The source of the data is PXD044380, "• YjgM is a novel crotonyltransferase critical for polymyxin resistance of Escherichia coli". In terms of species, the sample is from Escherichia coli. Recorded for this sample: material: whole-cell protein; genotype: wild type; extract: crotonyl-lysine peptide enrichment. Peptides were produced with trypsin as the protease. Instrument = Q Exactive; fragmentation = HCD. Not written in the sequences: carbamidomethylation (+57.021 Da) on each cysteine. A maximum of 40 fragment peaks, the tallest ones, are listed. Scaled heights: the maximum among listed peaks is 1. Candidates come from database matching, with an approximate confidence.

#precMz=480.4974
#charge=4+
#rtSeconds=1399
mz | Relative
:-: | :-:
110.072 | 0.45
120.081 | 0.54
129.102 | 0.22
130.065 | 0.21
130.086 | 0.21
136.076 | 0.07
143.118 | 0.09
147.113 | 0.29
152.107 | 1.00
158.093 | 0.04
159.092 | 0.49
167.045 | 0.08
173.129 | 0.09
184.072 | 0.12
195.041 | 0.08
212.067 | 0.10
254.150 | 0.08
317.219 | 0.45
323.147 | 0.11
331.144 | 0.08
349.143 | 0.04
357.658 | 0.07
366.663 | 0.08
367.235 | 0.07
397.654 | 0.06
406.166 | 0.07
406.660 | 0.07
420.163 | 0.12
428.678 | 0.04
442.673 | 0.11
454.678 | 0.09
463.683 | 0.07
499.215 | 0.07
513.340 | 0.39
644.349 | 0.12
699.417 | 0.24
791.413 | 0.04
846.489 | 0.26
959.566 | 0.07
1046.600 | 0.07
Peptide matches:
* NNAGGHANHSLFWK[+68.0262]GLK	90%
Molecular formula: C87H127N27O23; Theoretical neutral mass: 1917.9598 Da; Bonds covered: 7 of 16; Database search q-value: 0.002; Protein: Superoxide dismutase [Mn] (sodA, P66828); Protein positions: 74-90; Organism: Escherichia coli; Observed mass: 1917.960 Da
Fragment assignments: imm. F 120.081, imm. W 159.092, y3 317.219, imm. H 110.072, y4 513.340, y1 147.113, y6 846.489, y5 699.417, y1-H2O 129.102, y1-NH3 130.086, int. HAN 323.147, b2-NH3 212.067, int. K[+68.0262]G 254.150, y7 959.566, int. K[+68.0262]GL 367.235, y8 1046.600, b9-NH3^2 428.678